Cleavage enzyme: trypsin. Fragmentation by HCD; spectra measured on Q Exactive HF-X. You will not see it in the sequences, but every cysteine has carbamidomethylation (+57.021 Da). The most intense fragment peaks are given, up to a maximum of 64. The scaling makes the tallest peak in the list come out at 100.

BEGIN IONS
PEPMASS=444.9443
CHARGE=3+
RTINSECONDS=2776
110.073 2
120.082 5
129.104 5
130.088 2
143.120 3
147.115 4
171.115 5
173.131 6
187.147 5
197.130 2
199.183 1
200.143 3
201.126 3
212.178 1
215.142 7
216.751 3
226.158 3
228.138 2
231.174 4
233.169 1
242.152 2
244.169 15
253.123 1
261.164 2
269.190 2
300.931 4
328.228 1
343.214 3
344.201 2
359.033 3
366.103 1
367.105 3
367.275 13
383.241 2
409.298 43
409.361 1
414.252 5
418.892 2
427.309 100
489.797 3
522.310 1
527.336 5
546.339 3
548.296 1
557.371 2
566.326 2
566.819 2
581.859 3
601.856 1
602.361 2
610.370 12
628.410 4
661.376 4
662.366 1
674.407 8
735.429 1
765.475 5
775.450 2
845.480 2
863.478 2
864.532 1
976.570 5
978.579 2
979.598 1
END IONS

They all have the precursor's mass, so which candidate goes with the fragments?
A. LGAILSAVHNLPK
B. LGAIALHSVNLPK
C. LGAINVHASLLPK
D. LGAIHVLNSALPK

Best fit: C
Matched fragment ions of the b and y series: 10 for A, 10 for B, 16 for C and 10 for D.

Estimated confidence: confident
Identified fragments: 147.115 = y1, 244.169 = y2, 557.371 = y5, 628.410 = y6, 765.475 = y7, 383.241 = y7^2+, 864.532 = y8, 978.579 = y9, 489.797 = y9^2+, 546.339 = y10^2+, 581.859 = y11^2+, 610.370 = y12^2+, 171.115 = b2, 242.152 = b3, 863.478 = b9, 976.570 = b10, 129.104 = y1-18, 130.088 = y1-17, 226.158 = y2-18, 601.856 = y12-17^2+, 344.201 = b7-18^2+, 845.480 = b9-18, 143.120 = a2, 110.073 = imm(H), 602.361 = y12-17^2+ 13C